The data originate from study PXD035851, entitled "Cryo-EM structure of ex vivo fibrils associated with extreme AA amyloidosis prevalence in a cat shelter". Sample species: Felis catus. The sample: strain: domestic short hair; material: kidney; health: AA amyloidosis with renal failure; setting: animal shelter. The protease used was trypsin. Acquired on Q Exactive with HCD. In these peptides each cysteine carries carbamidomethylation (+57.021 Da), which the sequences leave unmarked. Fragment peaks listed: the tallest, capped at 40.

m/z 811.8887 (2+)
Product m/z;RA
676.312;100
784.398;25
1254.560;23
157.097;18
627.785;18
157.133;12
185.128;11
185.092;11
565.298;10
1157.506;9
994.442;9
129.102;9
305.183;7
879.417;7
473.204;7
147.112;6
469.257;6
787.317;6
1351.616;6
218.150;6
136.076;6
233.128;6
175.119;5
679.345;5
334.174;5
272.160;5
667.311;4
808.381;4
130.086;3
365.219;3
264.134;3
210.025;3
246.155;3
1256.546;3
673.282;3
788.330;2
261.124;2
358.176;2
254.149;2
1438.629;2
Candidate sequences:
#1 ALSPPYDAENPYSAK, probability 0.99
Mods: none | Formula: C73H107N17O25 | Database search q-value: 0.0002 | Organism: Felis catus | Precursor neutral mass: 1621.763 Da
Fragment annotation:
y(1)-H2O+ 129.10
y(1)-NH3+ 130.09
Y immonium 136.08
y(1)+ 147.11
int SP-CO 157.10
a(2)+ 157.13
int SP 185.09
b(2)+ 185.13
y(2)+ 218.15
int PY-CO 233.13
b(3)-H2O+ 254.15
int PY 261.12
b(3)+ 272.16
y(3)+ 305.18
int PPY 358.18
int PPYD 473.20
y(5)+ 565.30
y(11)++ 627.79
y(12)-H2O++ 667.31
int PPYDAE 673.28
y(12)++ 676.31
y(6)+ 679.35
y(7)+ 808.38
y(8)+ 879.42
y(9)+ 994.44
y(10)+ 1157.51
y(11)+ 1254.56
y(12)+ 1351.62
y(13)+ 1438.63